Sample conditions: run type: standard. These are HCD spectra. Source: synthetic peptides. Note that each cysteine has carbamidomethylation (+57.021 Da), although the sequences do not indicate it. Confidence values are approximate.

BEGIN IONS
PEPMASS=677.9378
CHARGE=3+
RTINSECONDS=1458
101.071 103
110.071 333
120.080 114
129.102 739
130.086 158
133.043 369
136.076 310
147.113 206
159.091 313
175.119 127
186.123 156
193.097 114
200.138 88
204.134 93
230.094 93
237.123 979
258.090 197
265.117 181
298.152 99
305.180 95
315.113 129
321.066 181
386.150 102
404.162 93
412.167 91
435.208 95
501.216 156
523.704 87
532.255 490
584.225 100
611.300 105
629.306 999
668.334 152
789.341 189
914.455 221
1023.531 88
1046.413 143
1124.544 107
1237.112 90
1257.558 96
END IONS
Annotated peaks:
* 629.306 = y6
* 237.123 = a2
* 129.102 = y1-18
* 532.255 = y5
* 133.043 = Imm-C(cam)
* 159.091 = Imm-W
* 136.076 = Imm-Y
* 147.113 = y1
* 258.090 = int. CP
* 789.341 = y7
* 321.066 = int. CC
* 265.117 = b2
* 130.086 = y1-17
* 1046.413 = y9
* 315.113 = int. PGC
* 386.150 = int. PGCA
* 230.094 = int. CP-28
* 412.167 = int. CPPG
* 200.138 = y2-18
Proposed peptides:
* TYWKSCCPCCPPGCAK [90%]
Formula: C84H126N24O25S5 | Precursor mass error: -0.7 ppm | Bonds covered: 6 of 15 | Order not fixed by the main ion series: T1-Y2, W3-C7, P8-C9, P12-A15